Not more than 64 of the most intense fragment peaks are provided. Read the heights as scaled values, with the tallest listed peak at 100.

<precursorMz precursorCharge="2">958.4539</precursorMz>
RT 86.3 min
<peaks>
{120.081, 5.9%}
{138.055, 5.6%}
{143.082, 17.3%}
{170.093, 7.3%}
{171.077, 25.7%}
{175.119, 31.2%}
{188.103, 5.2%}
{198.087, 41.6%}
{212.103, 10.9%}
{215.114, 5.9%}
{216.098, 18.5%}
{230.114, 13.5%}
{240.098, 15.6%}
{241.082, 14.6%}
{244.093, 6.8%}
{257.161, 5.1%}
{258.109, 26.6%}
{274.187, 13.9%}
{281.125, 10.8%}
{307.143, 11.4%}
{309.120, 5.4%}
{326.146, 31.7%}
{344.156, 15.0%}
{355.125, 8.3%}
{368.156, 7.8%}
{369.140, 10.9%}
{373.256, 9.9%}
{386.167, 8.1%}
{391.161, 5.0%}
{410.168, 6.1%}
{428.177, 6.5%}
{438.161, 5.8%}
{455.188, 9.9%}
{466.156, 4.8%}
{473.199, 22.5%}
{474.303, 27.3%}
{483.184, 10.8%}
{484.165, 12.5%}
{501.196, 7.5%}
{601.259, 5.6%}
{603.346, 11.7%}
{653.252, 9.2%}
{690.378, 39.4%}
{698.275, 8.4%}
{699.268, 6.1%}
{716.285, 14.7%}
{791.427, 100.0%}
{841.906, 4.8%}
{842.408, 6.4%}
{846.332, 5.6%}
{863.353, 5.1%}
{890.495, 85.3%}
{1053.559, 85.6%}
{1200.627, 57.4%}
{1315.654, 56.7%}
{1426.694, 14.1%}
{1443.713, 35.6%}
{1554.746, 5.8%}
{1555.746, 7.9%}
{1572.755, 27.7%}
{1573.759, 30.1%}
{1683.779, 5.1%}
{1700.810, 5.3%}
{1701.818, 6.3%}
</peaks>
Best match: (+57.02)-GTQEQDFYVTSETVVR, probability 0.65
Neutral mass: 1914.893 Da
Annotated peaks:
Imm-F	120.08
y1	175.12
a2	188.10
b2-H2O	198.09
internal TQ-H2O	212.10
b2	216.10
internal TQ	230.11
internal QE-H2O	240.10
internal QD	244.09
y2-NH3	257.16
internal QE	258.11
y2	274.19
b3-H2O	326.15
b3	344.16
internal QEQ-H2O	368.16
y3	373.26
internal QEQ	386.17
internal QDF	391.16
b4-H2O	455.19
b4	473.20
y4	474.30
internal QEQD	501.20
b5	601.26
y5	603.35
y6	690.38
b6-H2O	698.28
b6	716.29
y7	791.43
y14-H2O++	841.91
y14-H2O++ isotope	842.41
b7-NH3	846.33
b7	863.35
y8	890.50
y9	1053.56
y10	1200.63
y11	1315.65
y12-NH3	1426.69
y12	1443.71
y13-H2O	1554.75
y13-H2O isotope	1555.75
y13	1572.76
y13 isotope	1573.76
y14-NH3	1683.78
y14	1700.81
y14 isotope	1701.82

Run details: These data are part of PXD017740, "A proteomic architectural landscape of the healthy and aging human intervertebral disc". The sample material stems from Homo sapiens. Conditions of this sample: material: intervertebral disc; extract: 4M guanidine hydrochloride extract, tryptic peptides; fraction: high pH reversed-phase fraction 2. Digestion was done with trypsin. MS/MS on Orbitrap Fusion Lumos, fragmentation by HCD.